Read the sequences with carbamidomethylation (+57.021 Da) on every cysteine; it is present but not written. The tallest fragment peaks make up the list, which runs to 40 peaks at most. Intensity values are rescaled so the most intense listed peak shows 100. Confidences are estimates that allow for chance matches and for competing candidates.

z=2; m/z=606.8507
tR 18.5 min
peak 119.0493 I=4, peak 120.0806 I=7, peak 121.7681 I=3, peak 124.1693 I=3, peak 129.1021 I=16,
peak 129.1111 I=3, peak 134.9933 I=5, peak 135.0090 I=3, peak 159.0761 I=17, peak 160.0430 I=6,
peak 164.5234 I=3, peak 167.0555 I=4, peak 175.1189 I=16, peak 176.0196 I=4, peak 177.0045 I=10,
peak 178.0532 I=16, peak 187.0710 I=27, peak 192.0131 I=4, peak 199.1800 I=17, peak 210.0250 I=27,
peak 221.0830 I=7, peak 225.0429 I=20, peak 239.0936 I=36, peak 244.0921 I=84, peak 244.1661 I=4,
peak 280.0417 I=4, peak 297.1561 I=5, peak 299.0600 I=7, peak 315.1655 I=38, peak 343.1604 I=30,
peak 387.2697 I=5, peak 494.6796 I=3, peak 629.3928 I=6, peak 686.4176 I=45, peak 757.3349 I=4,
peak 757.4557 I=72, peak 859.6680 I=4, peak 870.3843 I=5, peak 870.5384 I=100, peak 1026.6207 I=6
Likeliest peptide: DAGVIAGLEVLR
Estimated probability: 0.99
Other possibilities: n/a
Modifications: none
Explained intensity: 66%
Cleavages seen: 8 of 11
Precursor neutral mass: 1211.687 Da
Order not fixed by the main ion series: D1-A2, L8-E9, V10-L11
Fragment assignments: [(159.0761, "a2+"), (175.1189, "y1+"), (187.0710, "b2+"), (244.0921, "b3+"), (315.1655, "a4+"), (343.1604, "b4+"), (387.2697, "y3+"), (629.3928, "y5+"), (686.4176, "y6+"), (757.4557, "y7+"), (870.5384, "y8+"), (1026.6207, "y10+")]

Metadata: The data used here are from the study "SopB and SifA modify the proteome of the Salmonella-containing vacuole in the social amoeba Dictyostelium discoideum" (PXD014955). Species listed for the study: Dictyostelium discoideum and Salmonella enterica subsp. enterica serovar Typhimurium str. 14028S. Recorded for this sample: fraction: gel slice 1. The sample was digested using trypsin. The spectra come from Q Exactive, and fragmentation was by HCD.